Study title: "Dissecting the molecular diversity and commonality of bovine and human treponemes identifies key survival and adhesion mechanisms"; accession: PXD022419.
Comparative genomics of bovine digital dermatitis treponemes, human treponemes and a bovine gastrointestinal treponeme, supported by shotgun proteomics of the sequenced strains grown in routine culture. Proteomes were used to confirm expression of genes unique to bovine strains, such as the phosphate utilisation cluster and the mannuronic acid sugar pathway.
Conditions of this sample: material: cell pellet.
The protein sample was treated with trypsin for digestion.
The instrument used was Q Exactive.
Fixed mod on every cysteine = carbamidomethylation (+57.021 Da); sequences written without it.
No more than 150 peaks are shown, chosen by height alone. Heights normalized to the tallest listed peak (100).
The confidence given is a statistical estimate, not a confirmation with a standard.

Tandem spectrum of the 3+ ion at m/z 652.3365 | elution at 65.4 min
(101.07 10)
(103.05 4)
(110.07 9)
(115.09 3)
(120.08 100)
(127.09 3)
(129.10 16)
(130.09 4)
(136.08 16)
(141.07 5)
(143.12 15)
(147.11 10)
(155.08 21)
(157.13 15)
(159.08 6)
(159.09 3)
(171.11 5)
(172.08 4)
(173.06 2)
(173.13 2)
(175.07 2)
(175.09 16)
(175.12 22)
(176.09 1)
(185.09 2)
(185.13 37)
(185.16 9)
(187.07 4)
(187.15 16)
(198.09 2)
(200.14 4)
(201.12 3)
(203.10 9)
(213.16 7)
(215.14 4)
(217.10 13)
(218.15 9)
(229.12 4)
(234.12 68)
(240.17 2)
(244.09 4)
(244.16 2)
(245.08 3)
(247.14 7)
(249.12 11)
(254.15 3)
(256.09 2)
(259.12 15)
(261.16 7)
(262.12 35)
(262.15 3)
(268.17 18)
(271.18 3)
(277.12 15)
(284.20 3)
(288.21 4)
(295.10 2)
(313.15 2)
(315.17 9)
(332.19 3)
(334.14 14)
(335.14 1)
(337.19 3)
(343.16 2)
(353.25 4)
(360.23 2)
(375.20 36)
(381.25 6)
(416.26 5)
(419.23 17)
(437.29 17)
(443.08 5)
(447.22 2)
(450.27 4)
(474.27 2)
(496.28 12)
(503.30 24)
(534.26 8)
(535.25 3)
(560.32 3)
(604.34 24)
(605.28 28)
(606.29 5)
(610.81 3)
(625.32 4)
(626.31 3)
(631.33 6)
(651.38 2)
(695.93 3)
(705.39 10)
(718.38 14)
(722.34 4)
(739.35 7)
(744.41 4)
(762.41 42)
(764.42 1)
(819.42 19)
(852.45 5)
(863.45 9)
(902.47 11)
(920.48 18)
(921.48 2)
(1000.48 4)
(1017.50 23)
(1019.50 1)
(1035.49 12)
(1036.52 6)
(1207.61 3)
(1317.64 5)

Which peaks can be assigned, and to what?
175.12: y1, 288.21: y2, 416.26: y3, 503.30: y4, 604.34: y5, 705.39: y6, 762.41: y7, 863.45: y8, 262.12: b2, 375.20: b3, 474.27: b4, 920.48: b8, 1035.49: b9, 271.18: y2-NH3, 744.41: y7-H2O, 1317.64: y13-NH3, 902.47: b8-H2O, 1017.50: b9-H2O, 234.12: a2, 141.07: GT-H2O internal, 143.12: GI-CO internal, 159.08: GT internal, 171.11: GI internal, 173.06: DG internal, 185.09: TT-H2O internal, 185.16: IV-CO internal, 187.07: EG internal, 201.12: ID-CO internal, 203.10: TT internal, 213.16: IV internal, 229.12: ID internal, 247.14: VF internal, 249.12: FE-CO internal, 277.12: FE internal, 334.14: FEG internal, 343.16: GIDG internal, 360.23: FIV internal, 447.22: FEGI internal, 101.07: imm Q, 120.08: imm F, 335.14: FEG internal M+1, 921.48: b8 M+1

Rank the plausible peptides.
NFIVFEGIDGTGTTSQLR - confident
Another precursor seems to contribute: LAVPGLLDENITIADSNAK, 3+, precursor 652.02. Ions: 147.11: y1, 185.13: b2, 218.15: y2, 284.20: b3, 332.19: y3, 381.25: b4, 419.23: y4, 534.26: y5, 718.38: y7, 819.42: y8